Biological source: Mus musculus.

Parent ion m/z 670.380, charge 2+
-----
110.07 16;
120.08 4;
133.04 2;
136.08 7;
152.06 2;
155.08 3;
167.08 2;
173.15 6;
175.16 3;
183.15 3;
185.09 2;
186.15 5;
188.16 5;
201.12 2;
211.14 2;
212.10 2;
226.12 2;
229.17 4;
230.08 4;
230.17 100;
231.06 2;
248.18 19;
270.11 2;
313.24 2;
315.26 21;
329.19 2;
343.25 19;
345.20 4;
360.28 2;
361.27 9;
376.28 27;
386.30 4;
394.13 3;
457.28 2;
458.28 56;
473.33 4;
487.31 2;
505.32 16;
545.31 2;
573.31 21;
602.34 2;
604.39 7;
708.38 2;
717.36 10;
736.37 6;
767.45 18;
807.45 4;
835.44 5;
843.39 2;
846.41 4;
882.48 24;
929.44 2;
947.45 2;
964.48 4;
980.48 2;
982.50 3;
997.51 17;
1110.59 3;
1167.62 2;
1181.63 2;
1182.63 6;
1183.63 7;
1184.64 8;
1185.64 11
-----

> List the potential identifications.
[TMT6plex]-IDN[Deamidated]YVEK[TMT6plex] 99%

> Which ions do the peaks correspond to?
230.17 [intact tag], 458.28 [b2], 376.28 [y1], 882.48 [y5], 573.31 [b3], 315.26 [a1], 343.25 [b1], 767.45 [y4], 997.51 [y6], 505.32 [y2], 136.08 [imm. Y], 604.39 [y3], 736.37 [b4], 835.44 [b5], 807.45 [a5], 964.48 [b6], 394.13 [int. DN[Deamidated]Y], 487.31 [y2-H2O], 980.48 [y6-NH3], 947.45 [b6-NH3], 708.38 [a4], 231.06 [int. DN[Deamidated]], 545.31 [a3]

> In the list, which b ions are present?
b1, b2, b3, b4, b5 and b6.

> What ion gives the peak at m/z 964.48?
m/z 964.48, ion b6, the first 6 residues (IDNYVE), charge 1+.

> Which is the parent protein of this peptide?
Metal cation symporter ZIP8 (Slc39a8, Q91W10), residues 192 to 198.

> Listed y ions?
y1, y2, y3, y4, y5 and y6.